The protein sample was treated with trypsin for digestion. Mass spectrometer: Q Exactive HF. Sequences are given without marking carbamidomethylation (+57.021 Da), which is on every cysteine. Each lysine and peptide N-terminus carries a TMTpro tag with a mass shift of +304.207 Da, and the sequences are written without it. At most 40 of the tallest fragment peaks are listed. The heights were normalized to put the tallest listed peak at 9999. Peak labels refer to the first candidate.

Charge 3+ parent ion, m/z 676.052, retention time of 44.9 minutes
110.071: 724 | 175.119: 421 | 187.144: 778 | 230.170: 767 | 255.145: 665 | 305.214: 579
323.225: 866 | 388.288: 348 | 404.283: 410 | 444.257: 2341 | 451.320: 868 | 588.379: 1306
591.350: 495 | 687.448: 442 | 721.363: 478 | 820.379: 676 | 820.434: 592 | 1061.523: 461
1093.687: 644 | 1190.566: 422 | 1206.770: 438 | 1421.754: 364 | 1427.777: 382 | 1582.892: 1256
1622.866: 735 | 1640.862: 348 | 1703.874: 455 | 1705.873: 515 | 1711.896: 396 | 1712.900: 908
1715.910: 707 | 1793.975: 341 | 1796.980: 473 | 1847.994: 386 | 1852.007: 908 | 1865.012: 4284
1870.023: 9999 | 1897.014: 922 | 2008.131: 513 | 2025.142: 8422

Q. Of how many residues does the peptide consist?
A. 13 residues in total.

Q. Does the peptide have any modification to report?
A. No, none.

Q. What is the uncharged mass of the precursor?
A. Result 2025.134 Da; calc: (m/z − 1.00728) × 3.

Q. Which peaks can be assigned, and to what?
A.
175.119 y1
255.145 y2-NH3
305.214 cleaved tag
404.283 b1
444.257 y4
820.379 y8
1061.523 y10
1093.687 b4
1190.566 y11
1206.770 b5
1582.892 b9
1622.866 y12

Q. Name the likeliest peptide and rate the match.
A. VKEQLSSSDTAPR (high)

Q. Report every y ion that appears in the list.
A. y1, y4, y8, y10, y11 and y12.

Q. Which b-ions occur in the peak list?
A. b1, b4, b5 and b9.